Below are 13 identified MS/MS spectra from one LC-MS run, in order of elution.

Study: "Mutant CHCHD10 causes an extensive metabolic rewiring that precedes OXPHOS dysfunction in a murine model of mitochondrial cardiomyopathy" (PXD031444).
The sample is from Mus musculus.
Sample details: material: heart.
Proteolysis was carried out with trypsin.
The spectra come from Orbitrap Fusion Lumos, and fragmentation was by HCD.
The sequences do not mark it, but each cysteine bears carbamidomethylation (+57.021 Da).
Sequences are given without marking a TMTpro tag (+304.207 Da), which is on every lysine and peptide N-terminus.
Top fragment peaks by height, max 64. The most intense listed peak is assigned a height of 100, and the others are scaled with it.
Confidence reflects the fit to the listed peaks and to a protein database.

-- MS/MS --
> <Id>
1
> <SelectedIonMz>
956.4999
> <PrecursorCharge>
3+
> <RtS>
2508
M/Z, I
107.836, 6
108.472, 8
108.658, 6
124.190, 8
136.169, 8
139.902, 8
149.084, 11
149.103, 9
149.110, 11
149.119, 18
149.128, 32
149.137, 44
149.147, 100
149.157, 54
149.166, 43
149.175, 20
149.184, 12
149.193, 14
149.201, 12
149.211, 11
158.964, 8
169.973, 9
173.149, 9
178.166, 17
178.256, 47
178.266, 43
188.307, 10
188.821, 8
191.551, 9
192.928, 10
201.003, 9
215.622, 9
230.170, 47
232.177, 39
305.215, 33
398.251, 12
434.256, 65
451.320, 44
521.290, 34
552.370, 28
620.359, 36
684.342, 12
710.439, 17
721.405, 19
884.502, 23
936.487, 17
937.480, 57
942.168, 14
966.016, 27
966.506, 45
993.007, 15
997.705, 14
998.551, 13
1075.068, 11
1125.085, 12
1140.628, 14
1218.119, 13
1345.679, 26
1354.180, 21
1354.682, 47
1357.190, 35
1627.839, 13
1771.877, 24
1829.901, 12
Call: ESVTTDAGRYEITAANSSGTTK
P(correct): 0.99
Lower-ranked matches: -
Bonds covered: 11 of 21
Taxon: Mus musculus
What each peak is:
| m/z | ion |
|---|---|
| 305.22 | whole tag |
| 434.26 | b1 |
| 451.32 | y1 |
| 521.29 | b2 |
| 552.37 | y2 |
| 620.36 | b3 |
| 684.34 | b10-NH3²⁺ |
| 710.44 | y4 |
| 721.41 | b4 |
| 884.50 | y6 |
| 937.48 | b6 |
| 966.02 | y16²⁺ |
| 998.55 | y7 |
| 1140.63 | y9 |

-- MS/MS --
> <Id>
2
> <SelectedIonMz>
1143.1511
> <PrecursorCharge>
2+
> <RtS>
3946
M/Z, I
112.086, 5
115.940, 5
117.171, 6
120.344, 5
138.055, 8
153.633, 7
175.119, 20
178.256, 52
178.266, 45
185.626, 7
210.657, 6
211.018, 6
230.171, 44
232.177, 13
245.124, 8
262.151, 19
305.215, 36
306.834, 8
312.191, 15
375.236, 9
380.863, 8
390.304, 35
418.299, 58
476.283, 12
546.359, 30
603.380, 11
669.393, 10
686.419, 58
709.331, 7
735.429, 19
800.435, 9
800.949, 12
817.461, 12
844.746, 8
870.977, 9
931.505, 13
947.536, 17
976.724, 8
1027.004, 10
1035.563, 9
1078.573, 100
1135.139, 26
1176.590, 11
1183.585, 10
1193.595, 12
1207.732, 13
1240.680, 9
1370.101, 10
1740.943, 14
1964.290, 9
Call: LQGGKDFNMPLTISR
P(correct): 0.99
Lower-ranked matches: -
Bonds covered: 12 of 14
Taxon: Mus musculus
What each peak is:
| m/z | ion |
|---|---|
| 112.09 | Imm-R-NH3 |
| 175.12 | y1 |
| 245.12 | y2-NH3 |
| 262.15 | y2 |
| 305.22 | whole tag |
| 312.19 | PLT internal |
| 375.24 | y3 |
| 390.30 | a1 |
| 418.30 | b1 |
| 476.28 | y4 |
| 546.36 | b2 |
| 603.38 | b3 |
| 669.39 | y6-NH3 |
| 686.42 | y6 |
| 817.46 | y7 |
| 931.51 | y8 |
| 1078.57 | y9 |
| 1193.60 | y10 |
| 1207.73 | b6 |

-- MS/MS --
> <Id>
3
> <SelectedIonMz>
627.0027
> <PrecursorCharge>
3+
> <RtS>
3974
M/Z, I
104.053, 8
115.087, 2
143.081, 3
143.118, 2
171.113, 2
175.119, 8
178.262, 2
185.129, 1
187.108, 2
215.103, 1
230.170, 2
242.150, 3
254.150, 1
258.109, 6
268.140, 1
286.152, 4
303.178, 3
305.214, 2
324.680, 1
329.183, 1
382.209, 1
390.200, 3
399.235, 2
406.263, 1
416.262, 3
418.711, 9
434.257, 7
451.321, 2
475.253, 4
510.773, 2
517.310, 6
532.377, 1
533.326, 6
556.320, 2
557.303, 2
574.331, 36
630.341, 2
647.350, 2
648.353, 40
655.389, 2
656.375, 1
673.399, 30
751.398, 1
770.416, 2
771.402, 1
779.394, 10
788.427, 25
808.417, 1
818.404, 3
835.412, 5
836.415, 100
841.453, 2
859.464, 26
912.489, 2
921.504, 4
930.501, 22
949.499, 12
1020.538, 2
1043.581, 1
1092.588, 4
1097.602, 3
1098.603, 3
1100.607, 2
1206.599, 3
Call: EVDMGLAADVGTLQR
P(correct): 0.99
Lower-ranked matches: -
Bonds covered: 14 of 14
Taxon: Mus musculus
What each peak is:
| m/z | ion |
|---|---|
| 104.05 | Imm-M |
| 115.09 | AA-CO internal |
| 143.08 | AA internal |
| 143.12 | GL-CO internal |
| 171.11 | GL internal |
| 175.12 | y1 |
| 185.13 | LA internal |
| 187.11 | VD-CO internal |
| 215.10 | VD internal |
| 242.15 | LQ internal |
| 258.11 | AAD internal |
| 286.15 | y2-NH3 |
| 303.18 | y2 |
| 305.21 | whole tag |
| 399.24 | y3-NH3 |
| 406.26 | a1 |
| 416.26 | y3 |
| 434.26 | b1 |
| 517.31 | y4 |
| 533.33 | b2 |
| 556.32 | y5-H2O |
| 557.30 | y5-NH3 |
| 574.33 | y5 |
| 630.34 | b3-H2O |
| 648.35 | b3 |
| 655.39 | y6-H2O |
| 656.38 | y6-NH3 |
| 673.40 | y6 |
| 751.40 | a4 |
| 770.42 | y7-H2O |
| 771.40 | y7-NH3 |
| 779.39 | b4 |
| 788.43 | y7 |
| 808.42 | a5 |
| 818.40 | b5-H2O |
| 836.42 | b5 |
| 841.45 | y8-H2O |
| 859.46 | y8 |
| 912.49 | y9-H2O |
| 921.50 | a6 |
| 930.50 | y9 |
| 949.50 | b6 |
| 1020.54 | b7 |
| 1043.58 | y10 |
| 1100.61 | y11 |
| 1206.60 | b9 |

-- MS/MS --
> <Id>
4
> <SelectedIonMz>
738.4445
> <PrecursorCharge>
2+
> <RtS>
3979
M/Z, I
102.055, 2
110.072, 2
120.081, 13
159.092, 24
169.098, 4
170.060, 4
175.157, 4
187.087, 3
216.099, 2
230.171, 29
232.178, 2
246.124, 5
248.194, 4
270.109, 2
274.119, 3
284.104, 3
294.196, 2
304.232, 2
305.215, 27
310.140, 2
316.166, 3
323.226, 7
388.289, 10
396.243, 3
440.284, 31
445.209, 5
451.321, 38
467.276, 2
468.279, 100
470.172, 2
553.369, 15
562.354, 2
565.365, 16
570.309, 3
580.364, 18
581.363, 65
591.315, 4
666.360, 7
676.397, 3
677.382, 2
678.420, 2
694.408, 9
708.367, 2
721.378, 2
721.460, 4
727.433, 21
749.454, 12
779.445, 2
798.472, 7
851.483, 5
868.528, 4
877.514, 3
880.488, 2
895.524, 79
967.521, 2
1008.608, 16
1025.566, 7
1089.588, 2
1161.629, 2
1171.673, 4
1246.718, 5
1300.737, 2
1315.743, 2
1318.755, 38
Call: YLPAFEK
P(correct): 0.99
Lower-ranked matches: -
Bonds covered: 6 of 6
What each peak is:
| m/z | ion |
|---|---|
| 102.06 | Imm-E |
| 120.08 | Imm-F |
| 169.10 | PA internal |
| 305.22 | whole tag |
| 316.17 | PAF internal |
| 440.28 | a1 |
| 445.21 | PAFE internal |
| 451.32 | y1 |
| 468.28 | b1 |
| 553.37 | a2 |
| 562.35 | y2-H2O |
| 580.36 | y2 |
| 581.36 | b2 |
| 678.42 | b3 |
| 721.46 | a4 |
| 727.43 | y3 |
| 749.45 | b4 |
| 798.47 | y4 |
| 877.51 | y5-H2O |
| 895.52 | y5 |
| 1008.61 | y6 |
| 1025.57 | b6 |

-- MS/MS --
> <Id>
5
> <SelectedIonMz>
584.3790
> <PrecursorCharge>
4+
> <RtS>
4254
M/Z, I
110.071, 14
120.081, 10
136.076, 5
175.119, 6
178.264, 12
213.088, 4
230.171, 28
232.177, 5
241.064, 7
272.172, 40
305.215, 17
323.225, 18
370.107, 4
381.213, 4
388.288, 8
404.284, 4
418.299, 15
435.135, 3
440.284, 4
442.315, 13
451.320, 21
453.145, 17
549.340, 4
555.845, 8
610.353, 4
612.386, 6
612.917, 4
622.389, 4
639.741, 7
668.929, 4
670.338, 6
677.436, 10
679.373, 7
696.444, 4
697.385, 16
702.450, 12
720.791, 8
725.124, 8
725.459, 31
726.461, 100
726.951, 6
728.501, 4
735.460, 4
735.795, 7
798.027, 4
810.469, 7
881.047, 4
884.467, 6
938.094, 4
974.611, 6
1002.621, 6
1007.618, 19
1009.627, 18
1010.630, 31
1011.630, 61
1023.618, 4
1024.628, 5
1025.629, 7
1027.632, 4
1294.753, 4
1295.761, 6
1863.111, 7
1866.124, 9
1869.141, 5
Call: LMKEILDKK
P(correct): 0.90
Lower-ranked matches: -
Bonds covered: 8 of 8
Taxon: Mus musculus
What each peak is:
| m/z | ion |
|---|---|
| 305.22 | whole tag |
| 418.30 | b1 |
| 442.32 | y2²⁺ |
| 451.32 | y1 |
| 549.34 | b2 |
| 555.85 | b4²⁺ |
| 612.39 | b5²⁺ |
| 612.92 | y5²⁺ |
| 639.74 | y8³⁺ |
| 668.93 | b6²⁺ |
| 677.44 | y6²⁺ |

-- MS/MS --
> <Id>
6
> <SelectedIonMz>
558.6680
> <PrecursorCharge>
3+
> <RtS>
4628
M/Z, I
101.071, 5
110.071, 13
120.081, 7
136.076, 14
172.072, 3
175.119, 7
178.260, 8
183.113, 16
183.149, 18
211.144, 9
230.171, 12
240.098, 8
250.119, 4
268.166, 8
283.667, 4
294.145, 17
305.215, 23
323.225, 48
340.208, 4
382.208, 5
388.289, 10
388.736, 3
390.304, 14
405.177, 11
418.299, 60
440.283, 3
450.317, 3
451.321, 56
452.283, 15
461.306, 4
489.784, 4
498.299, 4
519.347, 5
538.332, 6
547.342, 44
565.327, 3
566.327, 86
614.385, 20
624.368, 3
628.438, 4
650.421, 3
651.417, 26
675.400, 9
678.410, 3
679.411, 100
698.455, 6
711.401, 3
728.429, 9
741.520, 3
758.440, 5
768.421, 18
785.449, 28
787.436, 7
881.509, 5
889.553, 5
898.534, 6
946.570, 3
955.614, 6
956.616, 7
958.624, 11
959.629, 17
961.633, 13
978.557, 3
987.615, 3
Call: FNLPLGNYK
P(correct): 0.99
Lower-ranked matches: -
Bonds covered: 8 of 8
Taxon: Mus musculus
What each peak is:
| m/z | ion |
|---|---|
| 120.08 | Imm-F |
| 136.08 | Imm-Y |
| 172.07 | GN internal |
| 183.15 | LP-CO internal |
| 211.14 | LP internal |
| 268.17 | PLG internal |
| 305.22 | whole tag |
| 382.21 | PLGN internal |
| 451.32 | y1 |
| 452.28 | b1 |
| 489.78 | y6-NH3²⁺ |
| 498.30 | y6²⁺ |
| 538.33 | a2 |
| 566.33 | b2 |
| 614.39 | y2 |
| 651.42 | a3 |
| 679.41 | b3 |
| 711.40 | y3-NH3 |
| 728.43 | y3 |
| 768.42 | y4-NH3 |
| 785.45 | y4 |
| 881.51 | y5-NH3 |
| 889.55 | b5 |
| 898.53 | y5 |
| 946.57 | b6 |
| 978.56 | y6-NH3 |

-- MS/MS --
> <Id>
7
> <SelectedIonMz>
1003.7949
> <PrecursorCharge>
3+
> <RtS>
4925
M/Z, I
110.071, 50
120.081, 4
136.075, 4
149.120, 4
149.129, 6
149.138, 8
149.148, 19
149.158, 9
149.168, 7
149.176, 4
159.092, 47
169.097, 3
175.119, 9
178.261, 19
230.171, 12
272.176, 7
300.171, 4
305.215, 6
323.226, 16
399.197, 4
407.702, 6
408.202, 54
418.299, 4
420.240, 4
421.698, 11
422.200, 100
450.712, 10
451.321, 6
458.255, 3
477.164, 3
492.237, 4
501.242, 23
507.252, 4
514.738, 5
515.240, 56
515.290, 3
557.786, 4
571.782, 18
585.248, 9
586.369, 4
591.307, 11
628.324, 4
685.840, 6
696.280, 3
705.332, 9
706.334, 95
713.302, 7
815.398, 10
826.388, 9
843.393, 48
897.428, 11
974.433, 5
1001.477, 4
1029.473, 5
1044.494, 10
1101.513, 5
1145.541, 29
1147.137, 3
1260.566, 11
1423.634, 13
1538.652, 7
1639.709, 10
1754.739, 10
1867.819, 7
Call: GNDDHWIIDTDYDTFALQYSCR
P(correct): 0.99
Lower-ranked matches: -
Bonds covered: 17 of 21
Taxon: Mus musculus
What each peak is:
| m/z | ion |
|---|---|
| 110.07 | Imm-H |
| 120.08 | Imm-F |
| 136.08 | Imm-Y |
| 159.09 | Imm-W |
| 175.12 | y1 |
| 272.18 | WI-CO internal |
| 300.17 | WI internal |
| 305.22 | whole tag |
| 422.20 | b5²⁺ |
| 515.24 | b6²⁺ |
| 571.78 | b7²⁺ |
| 585.25 | y4 |
| 591.31 | b3 |
| 628.32 | b8²⁺ |
| 685.84 | b9²⁺ |
| 696.28 | y5-NH3 |
| 706.33 | b4 |
| 713.30 | y5 |
| 815.40 | a5 |
| 826.39 | y6 |
| 843.39 | b5 |
| 897.43 | y7 |
| 974.43 | b14-H2O²⁺ |
| 1001.48 | a6 |
| 1029.47 | b6 |
| 1044.49 | y8 |
| 1145.54 | y9 |
| 1260.57 | y10 |
| 1423.63 | y11 |
| 1538.65 | y12 |
| 1639.71 | y13 |
| 1754.74 | y14 |
| 1867.82 | y15 |

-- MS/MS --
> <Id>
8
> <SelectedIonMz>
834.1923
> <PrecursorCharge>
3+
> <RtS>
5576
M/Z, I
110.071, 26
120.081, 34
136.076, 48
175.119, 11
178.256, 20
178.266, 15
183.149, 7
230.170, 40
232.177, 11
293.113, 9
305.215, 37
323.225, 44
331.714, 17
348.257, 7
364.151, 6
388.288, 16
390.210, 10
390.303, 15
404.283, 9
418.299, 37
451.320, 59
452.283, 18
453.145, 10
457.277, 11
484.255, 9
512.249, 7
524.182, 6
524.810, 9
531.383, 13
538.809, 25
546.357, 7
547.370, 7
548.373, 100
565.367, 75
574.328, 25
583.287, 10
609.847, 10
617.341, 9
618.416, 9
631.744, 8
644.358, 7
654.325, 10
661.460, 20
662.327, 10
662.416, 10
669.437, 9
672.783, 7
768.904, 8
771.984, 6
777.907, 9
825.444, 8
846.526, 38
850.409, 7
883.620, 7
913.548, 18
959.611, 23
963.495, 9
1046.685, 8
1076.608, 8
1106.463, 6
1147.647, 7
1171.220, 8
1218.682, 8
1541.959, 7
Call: IISLDLPVAEVYKK
P(correct): 0.99
Lower-ranked matches: -
Bonds covered: 8 of 13
Taxon: Mus musculus
What each peak is:
| m/z | ion |
|---|---|
| 136.08 | Imm-Y |
| 305.22 | whole tag |
| 390.30 | a1 |
| 418.30 | b1 |
| 451.32 | y1 |
| 531.38 | b2 |
| 618.42 | b3 |
| 846.53 | b5 |
| 883.62 | y2 |
| 959.61 | b6 |
| 1046.69 | y3 |
| 1541.96 | y8 |
Likely co-fragmented peptide: FLPPPGYAACYEAVLPK, 3+, precursor 834.47. Ions: y2 548.37, b2 565.37, y3 661.46, b3 662.42, b6 913.55, b7 1076.61, b8 1147.65, b9 1218.68

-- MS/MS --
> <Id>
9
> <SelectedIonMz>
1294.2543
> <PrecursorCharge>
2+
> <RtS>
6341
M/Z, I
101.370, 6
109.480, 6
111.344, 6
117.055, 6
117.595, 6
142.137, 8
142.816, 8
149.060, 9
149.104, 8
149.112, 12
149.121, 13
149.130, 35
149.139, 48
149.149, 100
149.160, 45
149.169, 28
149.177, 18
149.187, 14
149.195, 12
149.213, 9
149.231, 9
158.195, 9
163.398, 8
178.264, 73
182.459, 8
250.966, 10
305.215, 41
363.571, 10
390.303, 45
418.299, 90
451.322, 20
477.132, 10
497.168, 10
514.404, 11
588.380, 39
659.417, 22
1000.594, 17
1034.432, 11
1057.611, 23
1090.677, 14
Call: IPNIYAIGDVVAGPMLAHK
P(correct): 0.90
Lower-ranked matches: -
Bonds covered: 6 of 18
Taxon: Mus musculus
What each peak is:
| m/z | ion |
|---|---|
| 305.22 | whole tag |
| 390.30 | a1 |
| 418.30 | b1 |
| 451.32 | y1 |
| 588.38 | y2 |
| 659.42 | y3 |
| 1000.59 | y6 |
| 1057.61 | y7 |

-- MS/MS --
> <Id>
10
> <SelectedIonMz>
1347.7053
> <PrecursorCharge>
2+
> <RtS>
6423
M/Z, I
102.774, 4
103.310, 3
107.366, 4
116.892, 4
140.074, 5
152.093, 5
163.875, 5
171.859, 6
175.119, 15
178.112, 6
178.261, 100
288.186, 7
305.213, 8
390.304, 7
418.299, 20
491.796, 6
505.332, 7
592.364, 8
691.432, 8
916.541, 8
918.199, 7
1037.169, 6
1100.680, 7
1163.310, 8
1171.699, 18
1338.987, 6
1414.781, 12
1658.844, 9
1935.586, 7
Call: LSSVTEDEDQDAALTIVTVLDR
P(correct): 0.90
Lower-ranked matches: -
Bonds covered: 10 of 21
Taxon: Mus musculus
What each peak is:
| m/z | ion |
|---|---|
| 175.12 | y1 |
| 305.21 | whole tag |
| 390.30 | a1 |
| 418.30 | b1 |
| 505.33 | b2 |
| 592.36 | b3 |
| 691.43 | b4 |
| 916.54 | y8 |
| 1100.68 | y10 |
| 1171.70 | y11 |
| 1414.78 | y13 |
| 1658.84 | y15 |

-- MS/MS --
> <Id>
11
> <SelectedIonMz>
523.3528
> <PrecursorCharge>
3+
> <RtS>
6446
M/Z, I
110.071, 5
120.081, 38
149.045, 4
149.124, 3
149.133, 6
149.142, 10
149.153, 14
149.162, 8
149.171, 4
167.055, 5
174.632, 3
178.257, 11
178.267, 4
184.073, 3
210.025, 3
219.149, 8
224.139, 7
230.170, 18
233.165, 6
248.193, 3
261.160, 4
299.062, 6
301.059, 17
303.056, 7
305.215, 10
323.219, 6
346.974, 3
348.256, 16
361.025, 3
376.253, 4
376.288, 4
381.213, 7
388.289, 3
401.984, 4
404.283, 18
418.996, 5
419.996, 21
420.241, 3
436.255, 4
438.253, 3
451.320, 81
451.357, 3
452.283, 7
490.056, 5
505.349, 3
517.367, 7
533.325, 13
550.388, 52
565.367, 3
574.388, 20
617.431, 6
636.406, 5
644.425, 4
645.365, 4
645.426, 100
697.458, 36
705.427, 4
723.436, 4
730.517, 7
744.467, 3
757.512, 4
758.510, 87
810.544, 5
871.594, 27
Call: VLGALLFVK
P(correct): 0.99
Lower-ranked matches: -
Bonds covered: 8 of 8
Taxon: Mus musculus
What each peak is:
| m/z | ion |
|---|---|
| 120.08 | Imm-F |
| 233.17 | LF-CO internal |
| 261.16 | LF internal |
| 305.22 | whole tag |
| 376.29 | a1 |
| 404.28 | b1 |
| 451.32 | y1 |
| 517.37 | b2 |
| 550.39 | y2 |
| 574.39 | b3 |
| 617.43 | a4 |
| 645.43 | b4 |
| 697.46 | y3 |
| 730.52 | a5 |
| 758.51 | b5 |
| 810.54 | y4 |
| 871.59 | b6 |

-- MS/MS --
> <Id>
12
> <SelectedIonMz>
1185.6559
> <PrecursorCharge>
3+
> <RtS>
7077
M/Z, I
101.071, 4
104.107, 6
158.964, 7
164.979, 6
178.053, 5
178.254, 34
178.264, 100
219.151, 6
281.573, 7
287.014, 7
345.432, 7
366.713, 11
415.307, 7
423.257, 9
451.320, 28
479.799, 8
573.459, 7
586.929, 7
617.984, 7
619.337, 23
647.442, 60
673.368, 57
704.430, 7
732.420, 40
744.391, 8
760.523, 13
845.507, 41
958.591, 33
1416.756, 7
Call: GEQILLSDNAASLAVQAFLQM(+15.99)CNLPVK
P(correct): 0.90
Lower-ranked matches: -
Bonds covered: 8 of 26
Taxon: Mus musculus
What each peak is:
| m/z | ion |
|---|---|
| 101.07 | Imm-Q |
| 451.32 | y1 |
| 619.34 | b3 |
| 647.44 | y3 |
| 704.43 | a4 |
| 732.42 | b4 |
| 760.52 | y4 |
| 845.51 | b5 |
| 958.59 | b6 |
| 1416.76 | b11 |

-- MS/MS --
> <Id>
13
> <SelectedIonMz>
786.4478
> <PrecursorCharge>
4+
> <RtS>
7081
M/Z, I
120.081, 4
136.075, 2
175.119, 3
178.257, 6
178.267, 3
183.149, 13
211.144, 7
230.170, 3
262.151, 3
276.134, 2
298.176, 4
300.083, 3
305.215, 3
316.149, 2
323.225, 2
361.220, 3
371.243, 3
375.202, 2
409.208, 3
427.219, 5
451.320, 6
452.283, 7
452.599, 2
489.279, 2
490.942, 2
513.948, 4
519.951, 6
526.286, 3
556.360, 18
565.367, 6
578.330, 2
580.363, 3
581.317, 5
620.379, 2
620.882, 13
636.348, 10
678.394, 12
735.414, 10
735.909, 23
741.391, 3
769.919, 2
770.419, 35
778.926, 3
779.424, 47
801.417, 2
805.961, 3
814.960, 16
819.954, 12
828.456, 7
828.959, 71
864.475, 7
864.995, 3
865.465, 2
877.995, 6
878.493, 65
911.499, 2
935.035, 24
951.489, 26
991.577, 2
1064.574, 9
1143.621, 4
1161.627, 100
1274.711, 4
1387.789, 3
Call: FLNKEDDSVVLIPLSEVFQVSR
P(correct): 0.99
Lower-ranked matches: -
Bonds covered: 19 of 21
Taxon: Mus musculus
What each peak is:
| m/z | ion |
|---|---|
| 120.08 | Imm-F |
| 175.12 | y1 |
| 183.15 | IP-CO internal |
| 211.14 | IP internal |
| 262.15 | y2 |
| 276.13 | FQ internal |
| 298.18 | PLS internal |
| 305.22 | whole tag |
| 316.15 | SEV internal |
| 361.22 | y3 |
| 375.20 | VFQ internal |
| 427.22 | PLSE internal |
| 452.28 | b1 |
| 489.28 | y4 |
| 526.29 | PLSEV internal |
| 556.36 | b4²⁺ |
| 565.37 | b2 |
| 581.32 | y10²⁺ |
| 620.88 | b5²⁺ |
| 636.35 | y5 |
| 678.39 | b6²⁺ |
| 735.41 | y6 |
| 735.91 | b7²⁺ |
| 770.42 | b8-H2O²⁺ |
| 779.42 | b8²⁺ |
| 819.95 | b9-H2O²⁺ |
| 828.96 | b9²⁺ |
| 878.49 | b10²⁺ |
| 935.04 | b11²⁺ |
| 951.49 | y8 |
| 991.58 | b12²⁺ |
| 1064.57 | y9 |
| 1143.62 | y10-H2O |
| 1161.63 | y10 |
| 1274.71 | y11 |
| 1387.79 | y12 |